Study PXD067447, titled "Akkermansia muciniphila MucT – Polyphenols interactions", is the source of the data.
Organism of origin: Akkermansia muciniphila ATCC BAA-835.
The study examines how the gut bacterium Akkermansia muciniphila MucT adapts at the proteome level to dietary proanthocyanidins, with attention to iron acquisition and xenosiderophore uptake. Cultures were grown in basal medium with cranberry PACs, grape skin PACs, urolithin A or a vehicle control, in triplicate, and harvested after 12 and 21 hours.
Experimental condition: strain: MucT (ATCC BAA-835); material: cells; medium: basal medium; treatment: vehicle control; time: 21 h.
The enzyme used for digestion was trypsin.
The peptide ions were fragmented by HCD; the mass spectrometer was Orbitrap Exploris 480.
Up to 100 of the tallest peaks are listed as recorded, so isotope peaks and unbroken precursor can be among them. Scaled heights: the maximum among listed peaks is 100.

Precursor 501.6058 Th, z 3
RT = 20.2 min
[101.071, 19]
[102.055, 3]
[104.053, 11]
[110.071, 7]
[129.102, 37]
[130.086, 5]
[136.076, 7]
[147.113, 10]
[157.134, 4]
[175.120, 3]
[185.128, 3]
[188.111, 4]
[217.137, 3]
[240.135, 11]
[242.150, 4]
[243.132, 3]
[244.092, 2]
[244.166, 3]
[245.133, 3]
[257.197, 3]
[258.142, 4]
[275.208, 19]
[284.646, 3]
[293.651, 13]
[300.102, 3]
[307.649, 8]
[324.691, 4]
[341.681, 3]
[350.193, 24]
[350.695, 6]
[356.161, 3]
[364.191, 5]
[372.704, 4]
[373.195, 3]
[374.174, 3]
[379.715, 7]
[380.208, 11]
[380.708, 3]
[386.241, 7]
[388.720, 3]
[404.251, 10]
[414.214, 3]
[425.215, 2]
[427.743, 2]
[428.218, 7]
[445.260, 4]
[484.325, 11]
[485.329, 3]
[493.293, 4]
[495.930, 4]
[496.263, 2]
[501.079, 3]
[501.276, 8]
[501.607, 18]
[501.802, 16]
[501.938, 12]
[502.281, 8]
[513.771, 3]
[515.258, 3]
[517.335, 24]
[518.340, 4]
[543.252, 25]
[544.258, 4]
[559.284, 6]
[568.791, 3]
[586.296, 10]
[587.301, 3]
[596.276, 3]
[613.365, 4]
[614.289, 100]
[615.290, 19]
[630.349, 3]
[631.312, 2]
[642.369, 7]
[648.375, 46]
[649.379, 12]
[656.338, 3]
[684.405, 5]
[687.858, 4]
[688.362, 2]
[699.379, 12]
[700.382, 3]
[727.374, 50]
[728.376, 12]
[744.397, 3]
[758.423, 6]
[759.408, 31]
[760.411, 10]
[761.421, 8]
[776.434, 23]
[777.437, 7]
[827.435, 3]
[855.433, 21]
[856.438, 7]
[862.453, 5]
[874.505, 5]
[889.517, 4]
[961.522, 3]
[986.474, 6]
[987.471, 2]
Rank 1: AGREEALQMLEKK
Est. probability: 99%
Competing matches: none
Modifications: none
Molecular formula: C63H111N19O21S
Monoisotopic mass: 1501.7923 Da
Explained intensity: 76%
Backbone bonds with an ion: 9 of 12
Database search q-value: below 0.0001
Protein: Thioredoxin domain (Amuc_1841, B2UN47)
Neutral mass: 1501.796 Da
Peak assignments: a2 = 101.071 | immonium E = 102.055 | immonium M = 104.053 | y1-18 = 129.102 | y1-17 = 130.086 | y1 = 147.113 | internal-AL-28 = 157.134 | internal-AL = 185.128 | internal-ML-28 = 217.137 | internal-LQ = 242.150 | internal-LE = 243.132 | internal-ML = 245.133 | y2-18 = 257.197 | y2 = 275.208 | b6(2+) = 307.649 | y5(2+) = 324.691 | internal-MLE-18 = 356.161 | b7(2+) = 364.191 | internal-MLE = 374.174 | y6-18(2+) = 379.715 | y6-17(2+) = 380.208 | y6-17(2+) isotope = 380.708 | y3-18 = 386.241 | y6(2+) = 388.720 | y3 = 404.251 | b4 = 414.214 | b8(2+) = 428.218 | y7(2+) = 445.260 | precursor-17(3+) = 495.930 | precursor-17(3+) isotope = 496.263 | precursor(3+) = 501.607 | precursor(3+) isotope = 501.938 | a5 = 515.258 | y4 = 517.335 | y4 isotope = 518.340 | b5 = 543.252 | b5 isotope = 544.258 | a6 = 586.296 | a6 isotope = 587.301 | b6-18 = 596.276 | b6 = 614.289 | b6 isotope = 615.290 | y5 = 648.375 | y5 isotope = 649.379 | a7 = 699.379 | a7 isotope = 700.382 | b7 = 727.374 | b7 isotope = 728.376 | y6-18 = 758.423 | y6-17 = 759.408 | y6-17 isotope = 760.411 | y6 = 776.434 | y6 isotope = 777.437 | a8 = 827.435 | b8 = 855.433 | b8 isotope = 856.438 | y7 = 889.517 | b9 = 986.474 | b9 isotope = 987.471